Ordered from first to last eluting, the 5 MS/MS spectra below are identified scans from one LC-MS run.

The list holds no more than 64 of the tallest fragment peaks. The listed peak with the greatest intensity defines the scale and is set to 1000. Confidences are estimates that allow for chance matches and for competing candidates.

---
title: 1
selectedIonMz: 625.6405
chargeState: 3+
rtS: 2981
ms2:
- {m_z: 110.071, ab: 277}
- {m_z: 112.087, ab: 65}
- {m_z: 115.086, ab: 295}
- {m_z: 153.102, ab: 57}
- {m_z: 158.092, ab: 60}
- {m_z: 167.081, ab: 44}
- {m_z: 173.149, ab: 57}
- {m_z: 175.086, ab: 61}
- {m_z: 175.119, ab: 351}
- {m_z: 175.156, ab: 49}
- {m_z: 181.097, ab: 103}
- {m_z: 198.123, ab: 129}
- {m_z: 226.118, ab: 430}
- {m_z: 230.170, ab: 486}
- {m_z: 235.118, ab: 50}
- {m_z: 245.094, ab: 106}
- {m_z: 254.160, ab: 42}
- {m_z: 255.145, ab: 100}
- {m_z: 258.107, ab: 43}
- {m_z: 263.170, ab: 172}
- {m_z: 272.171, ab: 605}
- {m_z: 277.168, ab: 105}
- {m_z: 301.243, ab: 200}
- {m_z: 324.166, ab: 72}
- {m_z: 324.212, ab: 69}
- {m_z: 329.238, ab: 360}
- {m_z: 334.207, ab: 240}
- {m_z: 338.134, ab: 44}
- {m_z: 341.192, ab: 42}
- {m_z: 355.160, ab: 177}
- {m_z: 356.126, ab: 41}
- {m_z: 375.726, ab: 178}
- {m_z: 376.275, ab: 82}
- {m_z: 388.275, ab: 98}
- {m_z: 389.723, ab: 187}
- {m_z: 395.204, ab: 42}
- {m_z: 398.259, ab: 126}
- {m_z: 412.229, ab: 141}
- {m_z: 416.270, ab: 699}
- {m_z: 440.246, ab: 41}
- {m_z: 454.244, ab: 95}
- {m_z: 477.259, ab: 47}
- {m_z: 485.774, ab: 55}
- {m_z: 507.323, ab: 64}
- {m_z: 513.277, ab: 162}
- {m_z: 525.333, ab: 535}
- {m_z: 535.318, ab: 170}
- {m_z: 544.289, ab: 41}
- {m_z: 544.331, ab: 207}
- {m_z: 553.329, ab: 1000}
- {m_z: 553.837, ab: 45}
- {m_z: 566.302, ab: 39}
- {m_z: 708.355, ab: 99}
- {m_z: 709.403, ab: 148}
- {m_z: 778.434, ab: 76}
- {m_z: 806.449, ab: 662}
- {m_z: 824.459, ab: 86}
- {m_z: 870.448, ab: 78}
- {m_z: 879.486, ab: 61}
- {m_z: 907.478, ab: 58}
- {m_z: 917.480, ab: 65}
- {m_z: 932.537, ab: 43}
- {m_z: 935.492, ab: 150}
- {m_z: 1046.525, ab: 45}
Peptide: (tmt)-VSHPQEPM(ox)LTAS(ph)PR [99%]
Mods: a TMT 6/10/11-plex tag on the N-terminus, oxidation on M8 and phosphorylation on S12
Intensity explained: 67%
Cleavages seen: 7 of 13
Taxon: Homo sapiens
Observed mass: 1873.900 Da
Residues the ladder does not order: P4-Q5, P7-S12
Peaks accounted for: [(175.119, "y1"), (272.171, "y2"), (329.238, "b1"), (416.270, "b2"), (553.329, "b3"), (277.168, "b3^2"), (778.434, "b5"), (389.723, "b5^2"), (907.478, "b6"), (454.244, "b6^2"), (158.092, "y1-NH3"), (254.160, "y2-H2O"), (255.145, "y2-NH3"), (341.192, "y3-H3PO4"), (412.229, "y4-H3PO4"), (513.277, "y5-H3PO4"), (870.448, "y8-H3PO4"), (398.259, "b2-H2O"), (535.318, "b3-H2O"), (301.243, "a1"), (388.275, "a2"), (525.333, "a3"), (879.486, "a6"), (198.123, "internal PQ-CO"), (226.118, "internal PQ"), (235.118, "internal HP"), (245.094, "internal PM(ox)"), (258.107, "internal QE"), (355.160, "internal PQE"), (110.071, "immonium H"), (112.087, "immonium R-NH3"), (230.170, "tag ion")]

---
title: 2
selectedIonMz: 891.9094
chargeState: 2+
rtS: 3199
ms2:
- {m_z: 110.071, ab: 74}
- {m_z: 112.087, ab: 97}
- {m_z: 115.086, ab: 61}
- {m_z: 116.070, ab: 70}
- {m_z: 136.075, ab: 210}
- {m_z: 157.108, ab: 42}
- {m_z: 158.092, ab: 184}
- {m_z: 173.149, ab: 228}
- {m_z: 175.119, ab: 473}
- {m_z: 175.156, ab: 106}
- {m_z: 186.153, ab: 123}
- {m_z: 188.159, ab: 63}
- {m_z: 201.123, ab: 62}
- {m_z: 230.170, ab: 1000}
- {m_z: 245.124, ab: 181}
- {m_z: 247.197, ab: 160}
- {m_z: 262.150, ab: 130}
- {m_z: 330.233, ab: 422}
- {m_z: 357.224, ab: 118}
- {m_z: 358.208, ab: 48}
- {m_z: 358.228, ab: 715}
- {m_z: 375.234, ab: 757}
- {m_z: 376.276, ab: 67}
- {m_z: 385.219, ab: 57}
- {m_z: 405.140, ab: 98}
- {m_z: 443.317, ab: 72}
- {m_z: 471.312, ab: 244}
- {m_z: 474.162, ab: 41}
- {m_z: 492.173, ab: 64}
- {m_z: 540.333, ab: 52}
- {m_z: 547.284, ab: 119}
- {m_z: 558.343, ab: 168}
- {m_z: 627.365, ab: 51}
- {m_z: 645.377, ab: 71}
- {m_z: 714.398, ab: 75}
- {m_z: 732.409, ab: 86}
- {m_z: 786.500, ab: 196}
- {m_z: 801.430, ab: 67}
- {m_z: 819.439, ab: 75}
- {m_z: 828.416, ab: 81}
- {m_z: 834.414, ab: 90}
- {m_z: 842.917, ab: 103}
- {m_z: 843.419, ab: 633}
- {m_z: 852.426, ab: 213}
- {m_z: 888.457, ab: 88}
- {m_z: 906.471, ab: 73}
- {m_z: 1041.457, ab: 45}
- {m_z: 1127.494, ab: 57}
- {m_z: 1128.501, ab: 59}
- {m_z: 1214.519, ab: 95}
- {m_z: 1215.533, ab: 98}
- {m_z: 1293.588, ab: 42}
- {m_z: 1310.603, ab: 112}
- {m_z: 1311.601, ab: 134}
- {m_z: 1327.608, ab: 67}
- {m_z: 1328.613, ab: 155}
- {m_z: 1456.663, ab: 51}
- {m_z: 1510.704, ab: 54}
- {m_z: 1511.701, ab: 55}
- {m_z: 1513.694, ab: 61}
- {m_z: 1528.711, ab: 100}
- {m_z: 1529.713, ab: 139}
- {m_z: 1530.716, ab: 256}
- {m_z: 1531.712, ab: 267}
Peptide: (tmt)-QLSSSSSYS(ph)GDISR [90%]; else (tmt)-QLSSSSS(ph)YSGDISR [5%]
Mods: a TMT 6/10/11-plex tag on the N-terminus and phosphorylation on S9
Intensity explained: 63%
Cleavages seen: 11 of 13
Taxon: Homo sapiens
Observed mass: 1781.804 Da
Residues the ladder does not order: Y8-S9, G10-D11
Peaks accounted for for the first candidate: [(175.119, "y1"), (262.150, "y2"), (375.234, "y3"), (547.284, "y5"), (358.228, "b1"), (471.312, "b2"), (558.343, "b3"), (645.377, "b4"), (732.409, "b5"), (819.439, "b6"), (906.471, "b7"), (157.108, "y1-H2O"), (158.092, "y1-NH3"), (245.124, "y2-NH3"), (357.224, "y3-H2O"), (358.208, "y3-NH3"), (1127.494, "y11-H3PO4"), (1214.519, "y12-H3PO4"), (1327.608, "y13-H3PO4"), (540.333, "b3-H2O"), (627.365, "b4-H2O"), (714.398, "b5-H2O"), (801.430, "b6-H2O"), (888.457, "b7-H2O"), (1310.603, "b11-H3PO4"), (330.233, "a1"), (443.317, "a2"), (842.917, "parent-H3PO4^2"), (201.123, "internal LS"), (112.087, "immonium R-NH3"), (136.075, "immonium Y"), (230.170, "tag ion"), (1128.501, "y11-H3PO4 isotope"), (1311.601, "b11-H3PO4 isotope")]

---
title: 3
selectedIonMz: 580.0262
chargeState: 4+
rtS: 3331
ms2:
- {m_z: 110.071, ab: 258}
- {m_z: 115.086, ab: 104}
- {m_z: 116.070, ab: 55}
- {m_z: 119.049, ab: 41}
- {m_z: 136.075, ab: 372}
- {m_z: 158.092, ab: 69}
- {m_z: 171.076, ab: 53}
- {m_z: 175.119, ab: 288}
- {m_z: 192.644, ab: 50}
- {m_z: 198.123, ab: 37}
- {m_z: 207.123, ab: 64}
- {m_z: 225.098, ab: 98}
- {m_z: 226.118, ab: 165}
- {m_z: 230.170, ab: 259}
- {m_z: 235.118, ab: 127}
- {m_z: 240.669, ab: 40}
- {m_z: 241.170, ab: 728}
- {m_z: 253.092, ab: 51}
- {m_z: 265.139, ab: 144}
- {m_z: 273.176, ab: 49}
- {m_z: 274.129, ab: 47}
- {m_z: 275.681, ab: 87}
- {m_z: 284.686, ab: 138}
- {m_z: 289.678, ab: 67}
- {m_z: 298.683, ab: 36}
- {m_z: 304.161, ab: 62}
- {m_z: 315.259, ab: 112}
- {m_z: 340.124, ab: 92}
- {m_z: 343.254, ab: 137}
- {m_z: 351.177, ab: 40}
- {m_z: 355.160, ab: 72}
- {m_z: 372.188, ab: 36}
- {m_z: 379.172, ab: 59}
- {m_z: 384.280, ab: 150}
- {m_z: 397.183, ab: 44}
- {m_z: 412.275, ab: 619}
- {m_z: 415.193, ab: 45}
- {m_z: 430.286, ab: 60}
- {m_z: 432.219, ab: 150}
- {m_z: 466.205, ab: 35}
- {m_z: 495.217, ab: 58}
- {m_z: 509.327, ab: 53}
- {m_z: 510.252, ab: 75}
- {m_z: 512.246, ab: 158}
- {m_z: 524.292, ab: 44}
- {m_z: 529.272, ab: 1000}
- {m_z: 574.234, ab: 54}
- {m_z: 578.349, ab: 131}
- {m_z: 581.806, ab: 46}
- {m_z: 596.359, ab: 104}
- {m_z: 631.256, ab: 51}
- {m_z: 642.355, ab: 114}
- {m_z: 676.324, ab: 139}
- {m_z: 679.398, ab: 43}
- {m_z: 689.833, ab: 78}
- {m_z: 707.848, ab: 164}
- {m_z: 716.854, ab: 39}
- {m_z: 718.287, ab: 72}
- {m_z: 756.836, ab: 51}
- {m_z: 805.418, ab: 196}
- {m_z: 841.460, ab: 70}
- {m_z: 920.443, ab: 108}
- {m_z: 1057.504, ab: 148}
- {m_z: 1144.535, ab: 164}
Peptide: (tmt)-LS(ph)PSTSGPHSHDYLPQER [98%]
Mods: a TMT 6/10/11-plex tag on the N-terminus and phosphorylation on S2
Intensity explained: 72%
Cleavages seen: 12 of 17
Taxon: Homo sapiens
Observed mass: 2316.076 Da
Residues the ladder does not order: P3-G7, P8-H9
Peaks accounted for: [(175.119, "y1"), (304.161, "y2"), (432.219, "y3"), (529.272, "y4"), (265.139, "y4^2"), (642.355, "y5"), (805.418, "y6"), (920.443, "y7"), (1057.504, "y8"), (1144.535, "y9"), (689.833, "y11^2"), (343.254, "b1"), (510.252, "b2"), (756.836, "b12^2"), (158.092, "y1-NH3"), (415.193, "y3-NH3"), (512.246, "y4-NH3"), (412.275, "b2-H3PO4"), (509.327, "b3-H3PO4"), (596.359, "b4-H3PO4"), (676.324, "b4-H2O"), (841.460, "b7-H3PO4"), (581.806, "b10-H3PO4^2"), (707.848, "b12-H3PO4^2"), (315.259, "a1"), (198.123, "internal PQ-CO"), (207.123, "internal PH-CO"), (225.098, "internal HS"), (226.118, "internal PQ"), (235.118, "internal PH"), (253.092, "internal HD"), (340.124, "internal SHD"), (355.160, "internal PQE"), (379.172, "internal SGPH"), (574.234, "internal PHSHD"), (110.071, "immonium H"), (136.075, "immonium Y"), (230.170, "tag ion")]

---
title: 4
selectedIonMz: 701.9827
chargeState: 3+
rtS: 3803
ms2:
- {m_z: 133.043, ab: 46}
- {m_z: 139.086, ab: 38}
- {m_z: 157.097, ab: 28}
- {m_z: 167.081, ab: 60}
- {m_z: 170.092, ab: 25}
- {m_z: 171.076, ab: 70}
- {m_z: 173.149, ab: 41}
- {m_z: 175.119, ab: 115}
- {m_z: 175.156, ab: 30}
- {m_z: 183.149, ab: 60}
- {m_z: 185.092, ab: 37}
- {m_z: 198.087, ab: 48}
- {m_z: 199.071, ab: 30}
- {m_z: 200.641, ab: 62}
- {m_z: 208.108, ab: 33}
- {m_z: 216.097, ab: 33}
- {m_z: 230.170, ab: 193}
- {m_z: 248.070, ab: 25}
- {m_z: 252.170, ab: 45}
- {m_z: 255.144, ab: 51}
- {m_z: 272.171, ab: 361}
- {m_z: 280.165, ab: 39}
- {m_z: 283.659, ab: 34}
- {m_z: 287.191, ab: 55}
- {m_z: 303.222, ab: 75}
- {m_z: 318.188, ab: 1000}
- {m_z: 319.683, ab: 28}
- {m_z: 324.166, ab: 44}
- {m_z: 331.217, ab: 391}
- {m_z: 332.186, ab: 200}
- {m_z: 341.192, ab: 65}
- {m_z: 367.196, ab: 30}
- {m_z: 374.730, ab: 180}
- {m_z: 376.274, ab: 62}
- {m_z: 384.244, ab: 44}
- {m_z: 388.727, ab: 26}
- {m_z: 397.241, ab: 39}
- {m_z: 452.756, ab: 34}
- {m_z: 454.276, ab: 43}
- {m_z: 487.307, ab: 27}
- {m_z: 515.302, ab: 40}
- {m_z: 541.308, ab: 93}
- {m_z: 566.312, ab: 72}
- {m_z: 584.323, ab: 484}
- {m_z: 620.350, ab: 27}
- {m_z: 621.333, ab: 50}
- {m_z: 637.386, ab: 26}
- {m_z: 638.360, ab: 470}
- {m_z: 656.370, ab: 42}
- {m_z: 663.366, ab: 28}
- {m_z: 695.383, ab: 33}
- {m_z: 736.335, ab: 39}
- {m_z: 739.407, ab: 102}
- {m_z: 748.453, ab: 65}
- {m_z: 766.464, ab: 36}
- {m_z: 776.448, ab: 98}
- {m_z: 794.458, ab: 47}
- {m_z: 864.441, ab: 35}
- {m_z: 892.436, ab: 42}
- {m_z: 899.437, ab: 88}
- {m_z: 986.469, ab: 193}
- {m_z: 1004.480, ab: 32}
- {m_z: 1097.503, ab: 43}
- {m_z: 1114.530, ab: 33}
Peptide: (tmt)-TPSS(ph)PLQSC(cam)TPSLS(ph)PR [98%]
Mods: a TMT 6/10/11-plex tag on the N-terminus, phosphorylation on S4, carbamidomethylation on C9 and phosphorylation on S14
Intensity explained: 54%
Cleavages seen: 6 of 15
Taxon: Homo sapiens
Observed mass: 2102.926 Da
Residues the ladder does not order: P2-S3, S4-L6, Q7-T10, P11-S14
Peaks accounted for: [(175.119, "y1"), (272.171, "y2"), (736.335, "y6"), (331.217, "b1"), (515.302, "b3"), (892.436, "b6"), (255.144, "y2-NH3"), (341.192, "y3-H3PO4"), (454.276, "y4-H3PO4"), (541.308, "y5-H3PO4"), (638.360, "y6-H3PO4"), (319.683, "y6-H3PO4^2"), (739.407, "y7-H3PO4"), (899.437, "y8-H3PO4"), (986.469, "y9-H3PO4"), (1114.530, "y10-H3PO4"), (584.323, "b4-H3PO4"), (794.458, "b6-H3PO4"), (303.222, "a1"), (487.307, "a3"), (864.441, "a6"), (157.097, "internal PS-CO"), (167.081, "internal PS-H2O"), (185.092, "internal PS"), (198.087, "internal QS-H2O"), (216.097, "internal QS"), (248.070, "internal SC(cam)"), (133.043, "immonium C(cam)"), (230.170, "tag ion")]

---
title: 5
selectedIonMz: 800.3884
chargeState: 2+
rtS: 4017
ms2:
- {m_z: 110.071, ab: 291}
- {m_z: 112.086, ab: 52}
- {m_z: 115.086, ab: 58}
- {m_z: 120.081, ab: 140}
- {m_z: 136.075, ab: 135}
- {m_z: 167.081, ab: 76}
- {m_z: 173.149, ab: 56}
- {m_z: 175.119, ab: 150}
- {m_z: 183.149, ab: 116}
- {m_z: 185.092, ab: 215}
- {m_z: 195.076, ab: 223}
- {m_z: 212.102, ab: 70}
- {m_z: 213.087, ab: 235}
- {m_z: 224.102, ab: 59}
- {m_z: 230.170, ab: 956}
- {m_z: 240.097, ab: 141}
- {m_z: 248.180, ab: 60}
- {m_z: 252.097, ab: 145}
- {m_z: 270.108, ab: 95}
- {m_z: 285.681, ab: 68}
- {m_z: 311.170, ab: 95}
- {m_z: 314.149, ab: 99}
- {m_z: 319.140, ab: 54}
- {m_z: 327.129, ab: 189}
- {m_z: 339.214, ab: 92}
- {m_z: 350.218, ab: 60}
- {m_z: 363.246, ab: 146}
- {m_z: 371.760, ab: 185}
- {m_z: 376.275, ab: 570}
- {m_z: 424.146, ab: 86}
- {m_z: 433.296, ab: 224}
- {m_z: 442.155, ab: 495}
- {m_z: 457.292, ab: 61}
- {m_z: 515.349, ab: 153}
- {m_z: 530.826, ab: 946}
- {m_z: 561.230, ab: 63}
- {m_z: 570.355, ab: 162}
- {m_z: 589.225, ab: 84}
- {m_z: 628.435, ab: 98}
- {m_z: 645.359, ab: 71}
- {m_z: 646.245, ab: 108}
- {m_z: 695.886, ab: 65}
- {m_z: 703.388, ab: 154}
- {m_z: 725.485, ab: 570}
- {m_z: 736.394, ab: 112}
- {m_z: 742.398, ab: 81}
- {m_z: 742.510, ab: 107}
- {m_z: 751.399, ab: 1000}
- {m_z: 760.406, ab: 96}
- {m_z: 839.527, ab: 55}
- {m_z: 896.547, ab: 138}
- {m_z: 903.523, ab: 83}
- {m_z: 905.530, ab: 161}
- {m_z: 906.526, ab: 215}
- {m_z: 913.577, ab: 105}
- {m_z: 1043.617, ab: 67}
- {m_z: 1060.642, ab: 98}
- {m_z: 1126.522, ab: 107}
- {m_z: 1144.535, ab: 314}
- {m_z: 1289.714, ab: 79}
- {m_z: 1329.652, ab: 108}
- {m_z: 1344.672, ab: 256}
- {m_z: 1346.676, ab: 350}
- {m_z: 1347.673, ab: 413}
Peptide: (ac)-S(ph)TGGDFGNPLRK(tmt) [95%]
Mods: acetylation on the N-terminus, phosphorylation on S1 and a TMT 6/10/11-plex tag on K12
Intensity explained: 56%
Cleavages seen: 6 of 11
Taxon: Homo sapiens
Observed mass: 1598.762 Da
Residues the ladder does not order: G3-D5, G7-N8, P9-R11
Peaks accounted for: [(376.275, "y1"), (742.510, "y4"), (913.577, "y6"), (457.292, "y6^2"), (1060.642, "y7"), (530.826, "y7^2"), (1289.714, "y10"), (645.359, "y10^2"), (695.886, "y11^2"), (515.349, "y2-NH3"), (628.435, "y3-NH3"), (725.485, "y4-NH3"), (839.527, "y5-NH3"), (896.547, "y6-NH3"), (1043.617, "y7-NH3"), (213.087, "b2-H3PO4"), (270.108, "b3-H3PO4"), (327.129, "b4-H3PO4"), (442.155, "b5-H3PO4"), (589.225, "b6-H3PO4"), (646.245, "b7-H3PO4"), (1126.522, "b11-H3PO4"), (751.399, "parent-H3PO4^2"), (212.102, "internal NP"), (319.140, "internal FGN"), (112.086, "immonium R-NH3"), (120.081, "immonium F"), (230.170, "tag ion")]

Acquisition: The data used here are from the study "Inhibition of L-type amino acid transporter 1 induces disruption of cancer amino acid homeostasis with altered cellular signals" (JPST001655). The sample analysed here came from Homo sapiens. Proteins were subjected to digestion with trypsin. Measured on Q Exactive.